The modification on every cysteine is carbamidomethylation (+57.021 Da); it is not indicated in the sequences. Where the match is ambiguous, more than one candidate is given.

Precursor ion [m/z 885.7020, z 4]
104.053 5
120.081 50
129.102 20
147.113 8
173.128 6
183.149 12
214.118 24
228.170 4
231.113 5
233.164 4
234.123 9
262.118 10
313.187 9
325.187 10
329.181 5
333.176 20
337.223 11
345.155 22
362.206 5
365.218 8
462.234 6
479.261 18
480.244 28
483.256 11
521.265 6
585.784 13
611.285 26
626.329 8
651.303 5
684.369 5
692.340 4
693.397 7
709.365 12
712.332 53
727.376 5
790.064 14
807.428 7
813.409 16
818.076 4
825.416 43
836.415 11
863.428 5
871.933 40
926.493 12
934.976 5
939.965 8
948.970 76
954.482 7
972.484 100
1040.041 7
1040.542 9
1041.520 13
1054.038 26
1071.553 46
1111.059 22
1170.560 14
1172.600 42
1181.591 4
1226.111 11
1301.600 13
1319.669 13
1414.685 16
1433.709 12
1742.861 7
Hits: {"VNVKNEEIDEMIKEAPGPINFTVFLTMFGEK": "almost certain"}
Mass error: +1.7 ppm; Matched intensity: 89%; Measured neutral mass: 3538.779 Da
Peak annotations: 104.053: M immonium, 120.081: F immonium, 129.102: y1-H2O, 147.113: y1, 214.118: b2, 228.170: int. VK, 234.123: int. NF-CO, 262.118: int. NF, 313.187: b3, 325.187: int. PIN, 329.181: int. KEA, 333.176: y3, 362.206: int. FLT, 365.218: int. PGPI, 462.234: y4-H2O, 479.261: int. PGPIN, 480.244: y4, 521.265: b9^2, 585.784: b10^2, 611.285: y5, 626.329: int. PGPINF, 651.303: b11^2, 684.369: b6, 709.365: y19^3, 712.332: y6, 790.064: b21^3, 813.409: b7, 825.416: y7, 836.415: b14^2, 863.428: b15-NH3^2, 871.933: b15^2, 926.493: b8, 934.976: y17^2, 939.965: b17-H2O^2, 948.970: b17^2, 954.482: y8-H2O, 972.484: y8, 1041.520: b9, 1054.038: b19^2, 1071.553: y9, 1111.059: b20^2, 1170.560: b10, 1172.600: y10, 1226.111: b22-H2O^2, 1301.600: b11, 1319.669: y11, 1414.685: b12, 1433.709: y12, 1742.861: b15

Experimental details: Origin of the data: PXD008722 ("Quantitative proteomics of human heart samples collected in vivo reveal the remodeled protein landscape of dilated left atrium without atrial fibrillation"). The sample was sourced from Homo sapiens. Protein cleavage by trypsin. Peptides were fragmented with HCD and the spectra were recorded on Q Exactive.